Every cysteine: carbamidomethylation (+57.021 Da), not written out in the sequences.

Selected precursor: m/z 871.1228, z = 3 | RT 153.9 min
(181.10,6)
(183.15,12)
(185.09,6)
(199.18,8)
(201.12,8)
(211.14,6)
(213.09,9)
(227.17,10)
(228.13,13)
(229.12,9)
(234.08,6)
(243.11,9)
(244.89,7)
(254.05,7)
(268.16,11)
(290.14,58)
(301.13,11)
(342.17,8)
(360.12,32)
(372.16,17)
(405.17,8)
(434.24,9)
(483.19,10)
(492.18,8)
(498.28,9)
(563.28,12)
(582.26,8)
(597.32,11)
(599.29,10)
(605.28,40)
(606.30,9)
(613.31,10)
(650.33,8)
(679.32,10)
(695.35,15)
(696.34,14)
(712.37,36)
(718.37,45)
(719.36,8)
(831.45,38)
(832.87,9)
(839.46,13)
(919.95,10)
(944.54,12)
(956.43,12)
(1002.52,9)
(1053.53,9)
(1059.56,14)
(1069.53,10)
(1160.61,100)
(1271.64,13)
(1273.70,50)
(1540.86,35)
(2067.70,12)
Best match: VQNWALPDM(ox)PGLITDILLSLDDR (0.99)
PTMs: oxidation on M9; Elemental formula: C116H187N29O37S; Source protein: SELENBP1 (MEDL_16819, A0A8S3R0G6); Protein positions: 303-325; Precursor neutral mass: 2610.347 Da; Order taken from the database: V1-Q2, W4-A5, P7-M9, P10-L12, S19-L20, D22-R23
Annotated peaks:
183.15,LP-CO internal
185.09,PD-CO internal
199.18,LI-CO internal
201.12,LS internal
211.14,LP internal
213.09,PD internal
227.17,LI internal
228.13,b2+
229.12,DI internal
243.11,QN internal
268.16,PGL internal
290.14,y2+
301.13,NW internal
342.17,b3+
360.12,PDM(ox) internal
372.16,NWA internal
405.17,y3+
582.26,b5-NH3+
597.32,PGLITD internal
599.29,b5+
605.28,y5+
695.35,b6-NH3+
712.37,b6+
718.37,y6+
831.45,y7+
944.54,y8+
1059.56,y9+
1160.61,y10+
1273.70,y11+
1540.86,y14+

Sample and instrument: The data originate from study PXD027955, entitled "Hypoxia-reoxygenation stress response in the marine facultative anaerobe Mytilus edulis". Sampled organism(s): Mytilus edulis. Sample details: material: digestive gland mitochondria; extract: phosphoprotein enrichment; treatment: normoxic control. Digested with trypsin. Instrument for these spectra: Q Exactive.